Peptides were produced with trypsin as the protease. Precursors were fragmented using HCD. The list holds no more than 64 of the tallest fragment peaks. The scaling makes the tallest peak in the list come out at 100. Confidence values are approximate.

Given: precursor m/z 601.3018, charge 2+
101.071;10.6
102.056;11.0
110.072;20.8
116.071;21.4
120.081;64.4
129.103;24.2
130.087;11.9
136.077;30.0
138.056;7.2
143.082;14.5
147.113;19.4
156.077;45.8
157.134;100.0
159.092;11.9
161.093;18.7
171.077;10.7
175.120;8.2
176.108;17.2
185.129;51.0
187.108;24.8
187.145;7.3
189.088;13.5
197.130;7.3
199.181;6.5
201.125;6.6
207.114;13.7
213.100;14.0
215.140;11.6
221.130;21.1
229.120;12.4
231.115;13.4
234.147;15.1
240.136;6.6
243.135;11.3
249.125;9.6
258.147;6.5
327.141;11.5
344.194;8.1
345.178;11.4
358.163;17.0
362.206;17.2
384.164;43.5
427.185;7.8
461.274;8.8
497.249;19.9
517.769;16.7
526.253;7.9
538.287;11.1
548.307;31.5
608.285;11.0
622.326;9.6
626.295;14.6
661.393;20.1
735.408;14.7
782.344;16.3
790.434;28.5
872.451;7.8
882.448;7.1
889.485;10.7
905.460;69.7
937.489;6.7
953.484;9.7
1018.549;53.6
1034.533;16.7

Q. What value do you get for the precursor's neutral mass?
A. It is 1200.589 Da, since (m/z − 1.00728) × 2 gives that value.

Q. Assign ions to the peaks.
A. 101.071 (imm(Q)), 102.056 (imm(E)), 120.081 (imm(F)), 129.103 (y1-H2O), 130.087 (y1-NH3), 147.113 (y1), 221.130 (a2), 231.115 (b2-H2O), 249.125 (b2), 258.147 (y2-NH3), 622.326 (y5), 735.408 (y6), 882.448 (y7), 889.485 (y8-CH4SO), 953.484 (y8)

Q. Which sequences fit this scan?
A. FTAM[Oxidation]LEFAQK - very high, 99%
Likely co-fragmented peptide: AIIDELSVQSK, charge 2, m/z 601.84; its peaks: 185.129 (b2), 234.147 (y2), 362.206 (y3), 461.274 (y4), 548.307 (y5), 661.393 (y6), 790.434 (y7), 905.460 (y8), 1018.549 (y9)